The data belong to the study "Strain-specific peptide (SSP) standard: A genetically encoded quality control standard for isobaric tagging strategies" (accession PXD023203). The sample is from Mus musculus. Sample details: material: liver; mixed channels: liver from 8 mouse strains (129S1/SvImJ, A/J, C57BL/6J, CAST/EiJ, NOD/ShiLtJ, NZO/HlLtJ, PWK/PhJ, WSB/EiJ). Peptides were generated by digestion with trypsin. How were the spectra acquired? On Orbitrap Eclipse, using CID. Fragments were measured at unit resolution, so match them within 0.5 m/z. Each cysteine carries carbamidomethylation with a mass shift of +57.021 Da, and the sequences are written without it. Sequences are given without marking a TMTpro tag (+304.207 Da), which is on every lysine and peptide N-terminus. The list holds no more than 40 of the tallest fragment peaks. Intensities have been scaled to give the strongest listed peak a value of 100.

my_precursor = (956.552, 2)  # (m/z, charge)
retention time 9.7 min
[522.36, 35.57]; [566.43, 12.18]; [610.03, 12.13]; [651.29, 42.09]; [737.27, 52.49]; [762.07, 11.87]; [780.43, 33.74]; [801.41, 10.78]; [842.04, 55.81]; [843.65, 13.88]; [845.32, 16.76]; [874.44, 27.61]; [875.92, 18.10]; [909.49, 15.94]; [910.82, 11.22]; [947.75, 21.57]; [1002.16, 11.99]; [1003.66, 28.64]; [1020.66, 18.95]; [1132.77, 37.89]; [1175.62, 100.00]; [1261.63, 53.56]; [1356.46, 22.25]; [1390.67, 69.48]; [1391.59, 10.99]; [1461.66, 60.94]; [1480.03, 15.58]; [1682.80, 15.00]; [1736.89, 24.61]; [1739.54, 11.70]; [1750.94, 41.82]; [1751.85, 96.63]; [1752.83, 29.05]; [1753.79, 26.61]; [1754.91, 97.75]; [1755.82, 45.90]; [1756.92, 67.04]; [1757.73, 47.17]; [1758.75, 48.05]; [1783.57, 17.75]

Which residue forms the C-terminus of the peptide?
The residue is lysine (K).

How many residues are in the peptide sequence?
A total of 8 residues.

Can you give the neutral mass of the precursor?
Neutral mass: 1911.089 Da; formula: (m/z − 1.00728) × 2.

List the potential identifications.
KHEEEEAK [0.99]

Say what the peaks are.
522.36  y2
651.29  y3
737.27  b1
780.43  y4
874.44  b2
909.49  y5
947.75  precursor-H2O++
1003.66  b3
1132.77  b4
1175.62  y7
1261.63  b5
1390.67  b6
1391.59  b6 isotope
1461.66  b7

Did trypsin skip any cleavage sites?
1 left uncut: after K1.

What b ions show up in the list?
b1, b2, b3, b4, b5, b6 and b7.

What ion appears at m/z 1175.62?
Assignment for m/z 1175.62: y7, i.e. the last 7 residues (HEEEEAK), charge 1+.